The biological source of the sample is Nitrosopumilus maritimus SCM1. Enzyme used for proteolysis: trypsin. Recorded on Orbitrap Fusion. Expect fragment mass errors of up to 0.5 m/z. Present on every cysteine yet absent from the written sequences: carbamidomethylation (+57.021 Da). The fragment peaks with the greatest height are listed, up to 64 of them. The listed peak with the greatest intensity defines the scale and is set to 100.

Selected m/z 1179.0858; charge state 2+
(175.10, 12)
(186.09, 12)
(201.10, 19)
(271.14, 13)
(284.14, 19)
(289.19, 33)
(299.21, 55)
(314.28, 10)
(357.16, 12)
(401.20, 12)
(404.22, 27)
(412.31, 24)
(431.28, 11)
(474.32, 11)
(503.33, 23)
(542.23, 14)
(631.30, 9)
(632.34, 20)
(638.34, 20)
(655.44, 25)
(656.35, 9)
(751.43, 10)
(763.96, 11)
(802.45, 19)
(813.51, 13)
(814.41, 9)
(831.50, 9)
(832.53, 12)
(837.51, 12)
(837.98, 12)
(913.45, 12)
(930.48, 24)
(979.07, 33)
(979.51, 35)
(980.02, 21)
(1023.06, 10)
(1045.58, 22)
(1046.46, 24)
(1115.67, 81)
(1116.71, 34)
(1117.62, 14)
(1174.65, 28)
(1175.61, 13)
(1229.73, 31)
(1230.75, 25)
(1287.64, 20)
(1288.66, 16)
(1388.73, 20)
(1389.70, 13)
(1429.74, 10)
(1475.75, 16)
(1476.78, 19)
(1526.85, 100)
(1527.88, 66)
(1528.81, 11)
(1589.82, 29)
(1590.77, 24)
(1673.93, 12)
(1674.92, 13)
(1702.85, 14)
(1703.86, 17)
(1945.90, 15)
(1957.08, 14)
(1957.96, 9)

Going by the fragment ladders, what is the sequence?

With a charge of 2+, the precursor at m/z 1179.0858 amounts to 2356.157 Da as a neutral molecule.

We read the y series from the C-terminus, starting from water plus a proton (19.018):
y1 175.10: +156.08 = R
y2 289.19: +114.09 = N
y3 404.22: +115.03 = D
y4 503.33: +99.11 = V
y5 632.34: +129.01 = E
y7 802.45: +170.11 = a gap (could be A + V, or G + L/I, in either order)
y8 930.48: +128.03 = K/Q
y9 1045.58: +115.10 = D
y10 1174.65: +129.07 = E
y11 1287.64: +112.99 = L/I
y12 1388.73: +101.09 = T
y13 1475.75: +87.02 = S
y14 1589.82: +114.07 = N
y15 1702.85: +113.03 = L/I
y17 1945.90: +243.05 = a gap (could be D + K/Q, or E + N, or G + W, or R + S, in either order)
How far from the last y ion to MH+? 411.26 = a stretch that the mass alone does not identify

b series from the N-terminal end, starting value H+ (1.007):
b2 186.09: +185.08 = a gap (could be A + N, or G + K/Q, in either order)
b3 299.21: +113.12 = L/I
b4 412.31: +113.10 = L/I
b6 655.44: +243.13 = a gap (could be D + K/Q, or E + N, or G + W, or R + S, in either order)

So far the sequence reads [185.08]LL[243.13]LNSTLED(K/Q)[170.11]EVDNR, with masses in place of the unread parts. Each L may be isoleucine.

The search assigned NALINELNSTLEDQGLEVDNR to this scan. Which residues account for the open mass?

185.08: NA, 185.080 by calculation
243.13: NE, 243.086 by calculation
170.11: GL, 170.106 by calculation
Total: 2356.151 Da calculated, 2356.157 Da from the precursor.

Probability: 99%
Fragment assignments: 175.10: y1+; 186.09: b2+; 271.14: a3+ or y2-H2O+; 289.19: y2+; 299.21: b3+; 404.22: y3+; 412.31: b4+; 503.33: y4+; 632.34: y5+; 638.34: b6-NH3+; 655.44: b6+; 656.35: b6+ 13C; 751.43: b7-NH3+; 802.45: y7+; 913.45: y8-NH3+; 930.48: y8+; 1045.58: y9+; 1174.65: y10+; 1175.61: y10+ 13C; 1287.64: y11+; 1288.66: y11+ 13C; 1388.73: y12+; 1389.70: y12+ 13C; 1475.75: y13+; 1589.82: y14+; 1590.77: y14+ 13C; 1702.85: y15+; 1703.86: y15+ 13C; 1945.90: y17+